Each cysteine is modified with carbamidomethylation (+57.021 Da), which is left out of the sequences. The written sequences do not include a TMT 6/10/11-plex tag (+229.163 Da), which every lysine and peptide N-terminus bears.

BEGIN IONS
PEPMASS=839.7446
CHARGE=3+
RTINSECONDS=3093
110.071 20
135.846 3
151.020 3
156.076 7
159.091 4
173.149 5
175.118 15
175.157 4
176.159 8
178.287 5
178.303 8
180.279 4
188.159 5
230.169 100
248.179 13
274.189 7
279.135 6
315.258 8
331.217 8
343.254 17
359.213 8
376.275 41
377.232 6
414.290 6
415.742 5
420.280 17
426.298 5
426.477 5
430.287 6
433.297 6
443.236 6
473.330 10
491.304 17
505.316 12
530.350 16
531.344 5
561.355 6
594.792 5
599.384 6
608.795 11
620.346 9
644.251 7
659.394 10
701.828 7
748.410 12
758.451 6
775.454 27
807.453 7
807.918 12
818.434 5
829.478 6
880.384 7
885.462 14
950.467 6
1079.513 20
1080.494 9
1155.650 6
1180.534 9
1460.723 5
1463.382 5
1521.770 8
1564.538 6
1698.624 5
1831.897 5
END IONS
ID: LAYSNDGEHWMVHQDEK 0.99
Chemical formula: C105[13C]8H167N27[15N]2O34S; Monoisotopic mass: 2516.2160 Da; Precursor mass error: -1.6 ppm; Precursor neutral mass: 2516.212 Da
Labelled peaks:
y1 376.275
y2 505.316
y3 620.346
y4 748.410
y5 885.462
y5^2+ 443.236
b1 343.254
b2 414.290
b7 950.467
b8 1079.513
b9^2+ 608.795
b10^2+ 701.828
a1 315.258
immonium H 110.071
immonium W 159.091
whole tag 230.169

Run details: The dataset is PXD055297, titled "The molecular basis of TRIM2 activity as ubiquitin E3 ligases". Organisms in this study: Homo sapiens and Mus musculus. Sample details: method: TMT isobaric labelling, high pH reversed-phase fractionation, nanoLC-MS/MS DDA; fraction: fraction 10. The protease here was trypsin. The experiment used HCD for fragmentation.